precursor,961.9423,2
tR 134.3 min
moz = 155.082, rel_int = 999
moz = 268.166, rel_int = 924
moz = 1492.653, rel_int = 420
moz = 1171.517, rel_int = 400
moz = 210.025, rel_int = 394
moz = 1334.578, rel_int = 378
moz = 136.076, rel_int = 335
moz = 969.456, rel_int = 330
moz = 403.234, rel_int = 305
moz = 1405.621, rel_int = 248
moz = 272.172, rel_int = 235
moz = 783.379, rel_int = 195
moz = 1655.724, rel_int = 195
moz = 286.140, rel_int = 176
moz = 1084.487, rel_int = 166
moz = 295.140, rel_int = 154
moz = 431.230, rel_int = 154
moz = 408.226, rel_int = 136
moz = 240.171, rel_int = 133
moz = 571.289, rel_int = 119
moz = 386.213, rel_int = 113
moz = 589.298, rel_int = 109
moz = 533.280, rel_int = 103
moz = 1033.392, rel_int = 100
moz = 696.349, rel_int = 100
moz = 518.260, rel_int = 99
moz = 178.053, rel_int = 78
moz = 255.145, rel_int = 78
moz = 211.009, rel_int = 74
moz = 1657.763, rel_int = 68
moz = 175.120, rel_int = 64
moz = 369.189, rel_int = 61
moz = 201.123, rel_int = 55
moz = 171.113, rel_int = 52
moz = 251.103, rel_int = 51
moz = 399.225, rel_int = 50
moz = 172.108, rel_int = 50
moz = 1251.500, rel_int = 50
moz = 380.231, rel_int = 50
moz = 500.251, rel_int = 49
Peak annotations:
  136.076 imm(Y)
  155.082 b(2)
  171.113 internal GL
  175.120 y(1)
  240.171 a(3)
  251.103 internal YS
  255.145 y(2)-NH3
  268.166 b(3)
  272.172 y(2)
  369.189 y(3)-NH3
  386.213 y(3)
  403.234 a(4)
  431.230 b(4)
  500.251 b(5)-H2O
  518.260 b(5)
  533.280 y(4)
  571.289 b(6)-H2O
  589.298 b(6)
  696.349 y(5)
  783.379 y(6)
  969.456 y(7)
  1084.487 y(8)
  1171.517 y(9)
  1334.578 y(10)
  1405.621 y(11)
  1492.653 y(12)
  1655.724 y(13)
Assignment: PGLYSAYSDWSYFNPR (confidence 0.99)
Modifications: none | Matched intensity: 82% | Bonds covered: 14 of 15 | Protein: Mitochondrial RNA binding complex 1 subunit (LtaPh_3327400, A0A640KWS6) | Protein positions: 631-646 | Taxon: Leishmania tarentolae | Measured neutral mass: 1921.870 Da | Peptide ends: one end was not made by the enzyme

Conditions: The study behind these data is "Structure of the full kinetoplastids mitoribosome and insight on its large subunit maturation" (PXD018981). The study's record names Leishmania tarentolae and Trypanosoma cruzi cruzi. Digestion enzyme: trypsin. Instrument | Q Exactive.